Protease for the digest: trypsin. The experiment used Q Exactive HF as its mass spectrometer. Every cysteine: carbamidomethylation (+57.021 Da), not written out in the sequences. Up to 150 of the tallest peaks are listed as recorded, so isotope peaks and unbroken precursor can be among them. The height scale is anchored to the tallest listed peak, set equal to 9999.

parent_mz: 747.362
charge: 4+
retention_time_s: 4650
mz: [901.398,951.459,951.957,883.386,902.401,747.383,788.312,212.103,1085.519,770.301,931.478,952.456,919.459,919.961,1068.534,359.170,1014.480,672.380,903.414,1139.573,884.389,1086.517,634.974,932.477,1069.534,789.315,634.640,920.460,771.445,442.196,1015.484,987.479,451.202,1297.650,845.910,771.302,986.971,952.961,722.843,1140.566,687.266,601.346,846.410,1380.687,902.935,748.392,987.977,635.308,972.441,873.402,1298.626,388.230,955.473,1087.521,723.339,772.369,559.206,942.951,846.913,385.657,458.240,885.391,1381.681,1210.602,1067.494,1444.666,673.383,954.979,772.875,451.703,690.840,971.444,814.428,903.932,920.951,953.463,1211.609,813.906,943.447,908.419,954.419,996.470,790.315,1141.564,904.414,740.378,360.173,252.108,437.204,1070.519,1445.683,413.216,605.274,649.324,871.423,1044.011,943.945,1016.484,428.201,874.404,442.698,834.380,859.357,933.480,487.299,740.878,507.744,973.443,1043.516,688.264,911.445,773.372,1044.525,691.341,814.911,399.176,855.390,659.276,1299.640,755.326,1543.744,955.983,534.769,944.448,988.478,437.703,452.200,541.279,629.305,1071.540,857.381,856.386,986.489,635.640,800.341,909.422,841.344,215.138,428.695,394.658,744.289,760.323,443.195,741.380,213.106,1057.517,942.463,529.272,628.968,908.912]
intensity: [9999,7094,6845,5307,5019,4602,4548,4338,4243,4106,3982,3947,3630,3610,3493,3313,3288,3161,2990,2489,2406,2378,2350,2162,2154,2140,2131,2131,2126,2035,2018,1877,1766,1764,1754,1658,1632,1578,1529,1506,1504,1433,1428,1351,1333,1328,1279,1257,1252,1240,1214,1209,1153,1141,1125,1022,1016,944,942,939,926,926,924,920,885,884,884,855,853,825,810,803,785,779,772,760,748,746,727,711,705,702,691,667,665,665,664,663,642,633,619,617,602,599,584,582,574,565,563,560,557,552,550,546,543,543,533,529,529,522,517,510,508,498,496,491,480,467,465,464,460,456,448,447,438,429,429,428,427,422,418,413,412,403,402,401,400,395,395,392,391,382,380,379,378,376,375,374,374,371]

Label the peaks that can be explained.
| m/z | ion |
|---|---|
| 388.23 | y3 |
| 487.30 | y4 |
| 601.35 | y5 |
| 672.38 | y6 |
| 771.45 | y7 |
| 931.48 | y8 |
| 1068.53 | y9 |
| 534.77 | y9²⁺ |
| 1139.57 | y10 |
| 1210.60 | y11 |
| 1297.65 | y12 |
| 649.32 | y12²⁺ |
| 1444.67 | y13 |
| 722.84 | y13²⁺ |
| 1543.74 | y14 |
| 772.37 | y14²⁺ |
| 845.91 | y15²⁺ |
| 902.94 | y16²⁺ |
| 951.46 | y17²⁺ |
| 634.64 | y17³⁺ |
| 986.97 | y18²⁺ |
| 1043.52 | y19²⁺ |
| 252.11 | b3 |
| 399.18 | b4 |
| 559.21 | b5 |
| 687.27 | b7 |
| 788.31 | b8 |
| 394.66 | b8²⁺ |
| 901.40 | b9 |
| 451.20 | b9²⁺ |
| 1014.48 | b10 |
| 507.74 | b10²⁺ |
| 1085.52 | b11 |
| 690.84 | y13-CH4SO²⁺ |
| 740.38 | y14-CH4SO²⁺ |
| 813.91 | y15-CH4SO²⁺ |
| 919.46 | y17-CH4SO²⁺ |
| 942.95 | y17-NH3²⁺ |
| 954.98 | y18-CH4SO²⁺ |
| 770.30 | b8-H2O |
| 385.66 | b8-H2O²⁺ |
| 883.39 | b9-H2O |
| 442.20 | b9-H2O²⁺ |
| 996.47 | b10-H2O |
| 760.32 | a8 |
| 873.40 | a9 |
| 986.49 | a10 |
| 1057.52 | a11 |
| 212.10 | internal-PN |
| 215.14 | internal-TL |
| 359.17 | internal-PNF |
| 458.24 | internal-PNFV |
| 605.27 | internal-PNFVM[Oxidation] |
| 213.11 | internal-PN 13C |
| 360.17 | internal-PNF 13C |
| 442.70 | b9-H2O²⁺ 13C |
| 443.20 | b9-H2O²⁺ 13C2 |
| 451.70 | b9²⁺ 13C |
| 452.20 | b9²⁺ 13C2 |
| 634.97 | y17³⁺ 13C |
| 635.31 | y17³⁺ 13C2 |
| 635.64 | y17³⁺ 13C3 |
| 673.38 | y6 13C |
| 688.26 | b7 13C |
| 691.34 | y13-CH4SO²⁺ 13C |
| 723.34 | y13²⁺ 13C |
| 740.88 | y14-CH4SO²⁺ 13C |
| 741.38 | y14-CH4SO²⁺ 13C2 |
| 771.30 | b8-H2O 13C |
| 772.88 | y14²⁺ 13C |
| 773.37 | y14²⁺ 13C2 |
| 789.32 | b8 13C |
| 790.32 | b8 13C2 |
| 846.41 | y15²⁺ 13C |
| 846.91 | y15²⁺ 13C2 |
| 874.40 | a9 13C |
| 884.39 | b9-H2O 13C |
| 885.39 | b9-H2O 13C2 |
| 902.40 | b9 13C |
| 919.96 | y17-CH4SO²⁺ 13C |
| 920.46 | y17-CH4SO²⁺ 13C2 |
| 932.48 | y8 13C |
| 933.48 | y8 13C2 |
| 943.45 | y17-NH3²⁺ 13C |
| 943.95 | y17-NH3²⁺ 13C2 |
| 944.45 | y17-NH3²⁺ 13C3 |
| 951.96 | y17²⁺ 13C |
| 952.46 | y17²⁺ 13C2 |
| 952.96 | y17²⁺ 13C3 |
| 955.47 | y18-CH4SO²⁺ 13C |
| 955.98 | y18-CH4SO²⁺ 13C2 |
| 987.48 | y18²⁺ 13C |
| 987.98 | y18²⁺ 13C2 |
| 988.48 | y18²⁺ 13C3 |
| 1015.48 | b10 13C |
| 1016.48 | b10 13C2 |
| 1044.01 | y19²⁺ 13C |
| 1069.53 | y9 13C |
| 1086.52 | b11 13C |
| 1087.52 | b11 13C2 |
| 1211.61 | y11 13C |

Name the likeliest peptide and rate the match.
GGHFCGATLIAPNFVM[Oxidation]SAAHCVANVNVR (high)